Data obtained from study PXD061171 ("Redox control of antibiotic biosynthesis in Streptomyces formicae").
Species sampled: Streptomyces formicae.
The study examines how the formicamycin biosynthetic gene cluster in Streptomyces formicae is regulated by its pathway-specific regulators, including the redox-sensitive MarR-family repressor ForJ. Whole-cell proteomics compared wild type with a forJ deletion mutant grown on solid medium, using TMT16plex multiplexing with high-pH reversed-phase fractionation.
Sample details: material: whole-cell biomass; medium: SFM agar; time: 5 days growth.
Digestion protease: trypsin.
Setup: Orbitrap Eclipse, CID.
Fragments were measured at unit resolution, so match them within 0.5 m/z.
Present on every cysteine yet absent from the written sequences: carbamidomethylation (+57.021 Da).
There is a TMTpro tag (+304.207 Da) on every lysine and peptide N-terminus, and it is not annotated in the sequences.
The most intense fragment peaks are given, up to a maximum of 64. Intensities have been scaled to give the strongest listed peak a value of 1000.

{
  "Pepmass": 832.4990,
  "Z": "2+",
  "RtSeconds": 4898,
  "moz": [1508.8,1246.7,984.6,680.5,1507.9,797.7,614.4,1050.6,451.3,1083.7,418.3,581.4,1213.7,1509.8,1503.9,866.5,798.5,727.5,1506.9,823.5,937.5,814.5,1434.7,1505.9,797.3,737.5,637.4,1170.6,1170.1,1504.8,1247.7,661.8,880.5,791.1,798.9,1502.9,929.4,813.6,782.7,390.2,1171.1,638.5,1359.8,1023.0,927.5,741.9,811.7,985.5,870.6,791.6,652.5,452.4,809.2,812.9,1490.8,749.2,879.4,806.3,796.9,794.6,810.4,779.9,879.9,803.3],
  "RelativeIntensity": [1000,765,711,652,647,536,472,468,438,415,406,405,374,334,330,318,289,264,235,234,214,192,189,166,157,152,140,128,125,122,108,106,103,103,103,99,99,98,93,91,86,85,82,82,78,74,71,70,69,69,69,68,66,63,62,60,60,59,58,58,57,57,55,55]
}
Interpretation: LYVGEALYK
Probability correct: 0.99
Precursor error: -0.4 ppm
Bonds covered: 8 of 8
Precursor neutral mass: 1662.983 Da
Order not shown by the fragments: none
Fragment assignments:
y1 451.3
y2 614.4
y3 727.5
y4 798.5
y5 927.5
y6 984.6
y7 1083.7
y8 1246.7
b1 418.3
b2 581.4
b3 680.5
b4 737.5
b5 866.5
b6 937.5
b7 1050.6
b8 1213.7
a1 390.2
a3 652.5
prec-H2O^2 823.5
y1 isotope 452.4
y6 isotope 985.5
y8 isotope 1247.7